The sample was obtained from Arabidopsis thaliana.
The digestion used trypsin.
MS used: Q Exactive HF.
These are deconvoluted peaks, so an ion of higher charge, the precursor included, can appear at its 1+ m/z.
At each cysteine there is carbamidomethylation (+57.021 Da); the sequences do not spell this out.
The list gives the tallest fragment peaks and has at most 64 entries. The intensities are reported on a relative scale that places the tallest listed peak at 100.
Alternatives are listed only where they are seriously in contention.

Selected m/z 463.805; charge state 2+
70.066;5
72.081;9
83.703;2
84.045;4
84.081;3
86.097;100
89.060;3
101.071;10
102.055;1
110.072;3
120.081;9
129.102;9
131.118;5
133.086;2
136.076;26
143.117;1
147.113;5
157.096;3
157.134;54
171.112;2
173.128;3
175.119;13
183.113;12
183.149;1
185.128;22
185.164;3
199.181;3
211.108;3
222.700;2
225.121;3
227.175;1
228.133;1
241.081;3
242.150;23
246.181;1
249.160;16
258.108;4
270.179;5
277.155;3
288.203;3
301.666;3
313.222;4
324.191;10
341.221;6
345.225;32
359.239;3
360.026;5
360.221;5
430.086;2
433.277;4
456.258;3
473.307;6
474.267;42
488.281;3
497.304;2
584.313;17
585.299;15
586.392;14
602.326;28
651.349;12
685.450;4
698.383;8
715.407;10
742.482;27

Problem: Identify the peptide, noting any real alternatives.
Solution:
  ALGVLLNVK (confident, 99%)

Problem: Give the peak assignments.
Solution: Imm-V (72.081), Imm-K-NH3 (84.081), Imm-L/I (86.097), y(1)-H2O+ (129.102), LG-CO internal (143.117), y(1)+ (147.113), GV internal (157.096), a(2)+ (157.134), LG internal (171.112), b(2)+ (185.128), LL-CO internal (199.181), LL internal (227.175), LN internal (228.133), b(3)+ (242.150), y(2)+ (246.181), LGV internal (270.179), a(4)+ (313.222), b(4)+ (341.221), y(3)+ (360.221), y(4)+ (473.307), y(5)+ (586.392), y(7)+ (742.482)

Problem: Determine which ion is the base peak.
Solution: m/z 86.097: Imm-L/I, the immonium ion of leucine or isoleucine.